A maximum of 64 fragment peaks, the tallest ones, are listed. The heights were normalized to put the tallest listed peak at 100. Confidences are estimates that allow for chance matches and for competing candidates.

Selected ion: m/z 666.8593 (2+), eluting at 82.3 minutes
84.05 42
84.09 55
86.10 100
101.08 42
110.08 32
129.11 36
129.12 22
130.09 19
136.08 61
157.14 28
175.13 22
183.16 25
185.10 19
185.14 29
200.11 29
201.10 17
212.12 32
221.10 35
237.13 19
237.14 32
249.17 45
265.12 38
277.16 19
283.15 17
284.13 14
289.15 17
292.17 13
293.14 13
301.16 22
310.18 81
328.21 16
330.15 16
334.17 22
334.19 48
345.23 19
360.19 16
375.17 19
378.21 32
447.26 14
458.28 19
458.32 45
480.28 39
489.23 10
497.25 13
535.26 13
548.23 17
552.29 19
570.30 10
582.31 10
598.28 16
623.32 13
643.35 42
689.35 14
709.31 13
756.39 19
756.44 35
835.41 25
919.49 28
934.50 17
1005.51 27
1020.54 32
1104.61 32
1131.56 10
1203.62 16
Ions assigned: 310.18 [y2+ +YK], 480.28 [y4+ +GL], 643.35 [y5+ +Y], 756.44 [y6+ +L], 919.49 [y7+ +Y], 1020.54 [y8+ +T], 185.14 [b2+ +LA], 129.11 [y1-H2O+], 130.09 [y1-NH3+], 292.17 [y2-H2O+], 293.14 [y2-NH3+], 1131.56 [y9-NH3+], 1005.51 [b9-H2O+], 157.14 [a2+], 360.19 [internal TYL-H2O], 378.21 [internal TYL], 447.26 [internal LYGL], 497.25 [internal YLYG]
Best match: LAQTYLYGLYK
How sure: 0.99
Alternatives: nothing close
Modified residues: none; Chemical formula: C65H97N13O17; Mass error: -6.4 ppm; Cleavages seen: 7 of 10; Measured neutral mass: 1331.704 Da; Stretches of unproven order: L1-A2, G8-L9, Y10-K11
Probably co-isolated: KVVAVDFDIGLR [z=2] - 345.23 [y3+], 458.32 [y4+], 934.50 [y8+], 1104.61 [y10+]

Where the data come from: The sample: organism: Helicobacter pylori. For digestion, trypsin was used.